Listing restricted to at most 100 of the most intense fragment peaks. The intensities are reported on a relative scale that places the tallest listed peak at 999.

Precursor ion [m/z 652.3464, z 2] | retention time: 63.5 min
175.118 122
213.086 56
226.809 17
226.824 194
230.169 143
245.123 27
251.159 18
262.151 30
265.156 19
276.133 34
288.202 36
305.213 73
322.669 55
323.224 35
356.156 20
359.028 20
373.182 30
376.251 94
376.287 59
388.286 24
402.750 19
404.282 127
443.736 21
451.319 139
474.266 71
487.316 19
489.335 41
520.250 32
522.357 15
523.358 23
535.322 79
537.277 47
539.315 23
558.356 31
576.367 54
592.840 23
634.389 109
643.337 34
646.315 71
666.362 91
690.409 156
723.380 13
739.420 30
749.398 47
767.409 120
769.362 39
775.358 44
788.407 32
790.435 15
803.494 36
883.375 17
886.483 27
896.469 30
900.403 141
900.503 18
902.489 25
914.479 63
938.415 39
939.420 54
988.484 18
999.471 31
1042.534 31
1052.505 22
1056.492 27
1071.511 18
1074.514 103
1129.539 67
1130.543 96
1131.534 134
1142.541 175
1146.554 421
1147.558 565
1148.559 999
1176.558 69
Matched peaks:
175.118: y(1) +R
262.151: y(2) +S
537.277: y(4) +FQ
769.362: y(6) +MT
900.403: y(7) +M
404.282: b(1) +[TMTpro]-V
535.322: b(2) +M
666.362: b(3) +M
767.409: b(4) +T
914.479: b(5) +F
1042.534: b(6) +Q
245.123: y(2)-NH3
373.182: y(3)-NH3
520.250: y(4)-NH3
883.375: y(7)-NH3
749.398: b(4)-H2O
896.469: b(5)-H2O
376.287: a(1)
739.420: a(4)
886.483: a(5)
643.337: parent-H2O++
305.213: tag ion
Possible identities:
#1 [TMTpro]-VMMTFQSR, near certain, 99%
Chemical formula: C50[13C]7H95N13[15N]2O15S2
Calculated mass: 1302.6749 Da
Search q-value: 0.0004
Neutral mass: 1302.678 Da
Residues the ladder does not order: none
Likely interfering peptide: [TMTpro]-ALSNPDLYEGDGELR, charge 3, m/z 651.67; its peaks: y(2) 288.202, y(4) 474.266, b(2) 489.335, b(3) 576.367, y(6) 646.315, b(4) 690.409, y(7) 775.358, b(6) 902.489, y(8) 938.415

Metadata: Enzyme: trypsin. Analysis was carried out on Orbitrap Fusion Lumos.